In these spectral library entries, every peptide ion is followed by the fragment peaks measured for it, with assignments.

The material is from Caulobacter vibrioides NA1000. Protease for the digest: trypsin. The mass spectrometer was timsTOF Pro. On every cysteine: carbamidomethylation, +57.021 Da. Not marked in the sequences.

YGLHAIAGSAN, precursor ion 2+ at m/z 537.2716
314.188 11
348.142 8
401.183 13
413.723 8
427.220 8
435.271 7 internal-LHAI
443.239 15 a4
445.728 7
471.238 26 b4
492.292 8
497.245 11
507.225 7
514.275 46 a5
519.259 13
528.758 9 p-17^2
542.271 92 b5
563.325 16
584.294 8
590.302 8
596.297 8
608.323 9
627.361 29 a6
655.353 100 b6
689.369 9
698.400 16 a7
707.386 17
726.391 68 b7
740.358 9 y8
757.366 12
783.410 47 b8
819.374 7
842.449 22 a9
852.439 69 b9-18
854.447 15
870.443 76 b9
912.478 18
918.436 28
923.472 63 b10-18
924.454 8
941.484 57 b10
Match probability: 0.99

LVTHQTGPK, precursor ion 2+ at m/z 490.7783
239.110 3
301.187 2 y3
315.208 2
338.179 4 internal-VTH
354.176 2
362.687 3
367.170 6 internal-THQ
369.181 2
380.688 2
385.708 3
402.233 2 y4
403.239 4
427.709 2
434.235 21 y8^2
443.222 2
444.951 2
451.260 2 b4
458.161 2
475.075 4
495.093 2
513.266 9 y5-17
525.236 6
530.293 22 y5
549.239 2
609.272 2
622.299 5
667.350 43 y6
669.340 2
680.368 5 b6
719.374 2 b7-18
724.370 5
737.391 9 b7
750.389 17 y7-18
768.397 100 y7
778.381 2
833.430 2
849.460 5 y8-18
867.470 11 y8
962.535 17
980.550 51 p
Match probability: 0.99

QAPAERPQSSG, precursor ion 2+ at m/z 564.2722
262.085 3
280.125 3 b3-17
287.069 3
299.141 3
332.874 3
344.178 4
346.222 3
378.683 3
421.655 3
422.664 4
440.174 3
442.576 3
449.216 3
455.714 3
466.229 3
475.212 6 y5
479.188 4
482.052 3
484.203 3
501.697 4
503.256 4
511.014 3
515.675 3
528.665 3
548.219 3
556.216 3
557.241 3
566.227 7
602.757 5
609.185 3
619.290 3
631.313 6 y6
748.362 3
760.352 6 y7
831.397 13 y8
861.414 7 b8-17
928.443 100 y9
967.402 4
968.403 5
1109.520 72
Match probability: 0.99